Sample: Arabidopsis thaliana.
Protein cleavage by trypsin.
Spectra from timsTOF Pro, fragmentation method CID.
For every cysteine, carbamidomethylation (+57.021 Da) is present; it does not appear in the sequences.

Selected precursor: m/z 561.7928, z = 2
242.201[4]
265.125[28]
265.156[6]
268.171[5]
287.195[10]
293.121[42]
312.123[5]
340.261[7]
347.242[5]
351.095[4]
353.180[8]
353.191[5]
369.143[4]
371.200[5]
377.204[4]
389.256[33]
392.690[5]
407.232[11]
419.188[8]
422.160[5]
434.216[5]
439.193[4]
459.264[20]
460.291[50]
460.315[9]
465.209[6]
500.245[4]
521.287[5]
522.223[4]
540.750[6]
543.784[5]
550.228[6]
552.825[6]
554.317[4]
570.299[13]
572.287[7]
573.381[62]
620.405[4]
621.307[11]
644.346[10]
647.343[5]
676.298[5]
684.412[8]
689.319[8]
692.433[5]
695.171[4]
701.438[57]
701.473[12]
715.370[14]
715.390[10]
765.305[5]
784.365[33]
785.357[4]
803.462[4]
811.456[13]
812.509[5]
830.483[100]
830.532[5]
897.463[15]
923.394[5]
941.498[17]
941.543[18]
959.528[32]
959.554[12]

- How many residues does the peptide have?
  A total of 9 residues.

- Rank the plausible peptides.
  YEEQLATLR
Confidence in the match: secure, 99%

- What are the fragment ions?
  y3 389.256
y4 460.291
y5 573.381
y5++ 287.195
y6 701.438
y7 830.483
y8 959.528
b2 293.121
b3 422.160
b4 550.228
y6-NH3 684.412
y7-NH3++ 407.232
a2 265.125
a4 522.223
internal EQL 371.200
internal EEQL 500.245

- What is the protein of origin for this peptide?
  (thale cress) hypothetical protein (AT9943_LOCUS19749, A0A7G2FG86), residues 164 to 172; number of other genes with the same peptide: 3.

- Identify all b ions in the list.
  b2, b3 and b4.